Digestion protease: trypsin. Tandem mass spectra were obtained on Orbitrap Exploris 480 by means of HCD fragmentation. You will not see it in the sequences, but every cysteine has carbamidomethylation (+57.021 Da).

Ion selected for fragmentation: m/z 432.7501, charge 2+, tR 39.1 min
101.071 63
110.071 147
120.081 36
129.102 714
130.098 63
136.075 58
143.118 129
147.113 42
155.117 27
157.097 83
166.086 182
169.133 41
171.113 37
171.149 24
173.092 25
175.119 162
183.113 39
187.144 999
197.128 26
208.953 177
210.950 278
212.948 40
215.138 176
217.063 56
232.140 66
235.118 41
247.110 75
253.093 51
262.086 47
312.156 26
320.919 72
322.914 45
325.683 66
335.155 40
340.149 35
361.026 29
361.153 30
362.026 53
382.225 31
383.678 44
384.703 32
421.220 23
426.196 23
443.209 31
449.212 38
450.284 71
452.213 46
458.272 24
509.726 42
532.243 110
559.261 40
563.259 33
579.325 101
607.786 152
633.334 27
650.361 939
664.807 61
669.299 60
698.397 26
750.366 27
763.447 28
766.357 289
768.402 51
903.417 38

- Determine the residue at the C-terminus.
  Arginine, symbol R.

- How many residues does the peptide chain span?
  A total of 7 residues.

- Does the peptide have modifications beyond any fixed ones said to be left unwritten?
  No, none.

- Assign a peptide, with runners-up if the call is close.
  * TIAEFKR, probability 99%

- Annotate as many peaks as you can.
  Imm-F 120.081
y1 175.119
a2 187.144
b2-H2O 197.128
b2 215.138
y5++ 325.683
y6++ 382.225
y3 450.284
y4 579.325
y5-NH3 633.334
y5 650.361
y6 763.447

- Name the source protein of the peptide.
  UDP-N-acetylglucosamine--N-acetylmuramyl-(pentapeptide) pyrophosphoryl-undecaprenol N-acetylglucosamine transferase (murG, Q1ME33, Rhizobium johnstonii), residues 365 to 371 (shared; other genes: 1).

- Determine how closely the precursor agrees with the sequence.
  Compared with the calculated m/z (432.7505), the error amounts to -1.0 ppm.

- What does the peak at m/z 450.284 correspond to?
  m/z 450.284 is identified as y3, representing the last 3 residues (FKR), charge 1+.

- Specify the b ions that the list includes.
  b2.